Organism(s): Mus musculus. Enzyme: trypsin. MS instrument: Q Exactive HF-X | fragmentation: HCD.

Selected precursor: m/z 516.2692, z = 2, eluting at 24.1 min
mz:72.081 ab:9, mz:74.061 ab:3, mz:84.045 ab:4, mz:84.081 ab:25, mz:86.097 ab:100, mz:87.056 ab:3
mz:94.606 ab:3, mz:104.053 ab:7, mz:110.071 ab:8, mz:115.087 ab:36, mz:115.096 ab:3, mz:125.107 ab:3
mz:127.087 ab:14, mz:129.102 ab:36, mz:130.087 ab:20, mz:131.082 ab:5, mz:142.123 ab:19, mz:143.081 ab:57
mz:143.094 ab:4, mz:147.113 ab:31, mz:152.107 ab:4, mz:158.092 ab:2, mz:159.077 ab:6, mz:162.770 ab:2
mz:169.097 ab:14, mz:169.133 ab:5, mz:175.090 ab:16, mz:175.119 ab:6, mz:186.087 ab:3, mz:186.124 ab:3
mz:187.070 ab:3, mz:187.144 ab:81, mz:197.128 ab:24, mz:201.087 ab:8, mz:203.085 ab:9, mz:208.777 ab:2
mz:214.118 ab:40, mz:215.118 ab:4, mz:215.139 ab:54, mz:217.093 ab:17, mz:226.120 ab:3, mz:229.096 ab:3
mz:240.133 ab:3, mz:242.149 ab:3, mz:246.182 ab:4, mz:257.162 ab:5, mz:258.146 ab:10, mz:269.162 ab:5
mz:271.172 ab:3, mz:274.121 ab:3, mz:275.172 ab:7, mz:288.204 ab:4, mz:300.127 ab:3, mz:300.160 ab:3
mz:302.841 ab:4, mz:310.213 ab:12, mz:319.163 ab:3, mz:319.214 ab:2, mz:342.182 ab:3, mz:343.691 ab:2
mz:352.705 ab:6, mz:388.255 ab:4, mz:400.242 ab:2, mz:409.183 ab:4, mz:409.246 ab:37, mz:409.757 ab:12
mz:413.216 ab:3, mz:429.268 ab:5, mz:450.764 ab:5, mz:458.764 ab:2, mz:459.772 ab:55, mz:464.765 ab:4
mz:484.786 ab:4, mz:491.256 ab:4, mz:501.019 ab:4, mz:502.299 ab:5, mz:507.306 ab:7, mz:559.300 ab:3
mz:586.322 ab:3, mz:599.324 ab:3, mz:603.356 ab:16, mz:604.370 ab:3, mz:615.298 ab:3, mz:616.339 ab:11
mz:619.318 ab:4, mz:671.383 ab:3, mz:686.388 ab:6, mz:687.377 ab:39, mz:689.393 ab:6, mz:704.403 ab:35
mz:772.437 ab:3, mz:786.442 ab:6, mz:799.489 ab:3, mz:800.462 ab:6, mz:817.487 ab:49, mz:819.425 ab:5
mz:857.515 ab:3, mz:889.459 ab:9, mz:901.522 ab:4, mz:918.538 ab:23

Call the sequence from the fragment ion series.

A precursor at m/z 516.2692 with charge 2+ means a neutral mass of 1030.524 Da.

y series read C-terminus first; origin at water plus a proton (19.018):
y1 147.113: +128.095 = K
y2 275.172: +128.059 = Q
y3 388.255: +113.083 = L/I
y4 502.299: +114.044 = N
y5 616.339: +114.040 = N
y6 687.377: +71.038 = A
y8 889.459: +202.082 = a gap (could be A + M, or C + V, or T + T, in either order)
Subtracting the last y ion from MH+: 142.07 = tentatively A + A

b series, reading in from the N-terminus, initial value a proton (1.007):
b2 143.081: +142.074 = tentatively A + A
b3 214.118: +71.037 = A

b 214.118 plus y 687.377 differs from the neutral mass plus two protons by 131.04 = M

Together the steps give [142.074 Da]AMANNLQK, with each open stretch written as its mass. Any L could be I.

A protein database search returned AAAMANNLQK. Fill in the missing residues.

AA weighs 142.074, for the gap of 142.074.
Its calculated mass is 1030.523 Da, and the precursor gives 1030.524.

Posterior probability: 99%
Interpreted peaks: {"84.045": "Q-NH3 immonium", "84.081": "K-NH3 immonium", "86.097": "L/I immonium", "87.056": "N immonium", "104.053": "M immonium", "115.087": "a2", "129.102": "y1-H2O", "130.087": "y1-NH3", "143.081": "b2", "147.113": "y1", "186.124": "a3", "214.118": "b3", "257.162": "y2-H2O", "258.146": "y2-NH3", "274.121": "int(AAM)", "275.172": "y2", "300.160": "y5-NH3^2", "388.255": "y3", "413.216": "int(ANNL)", "502.299": "y4", "616.339": "y5", "687.377": "y6", "889.459": "y8"}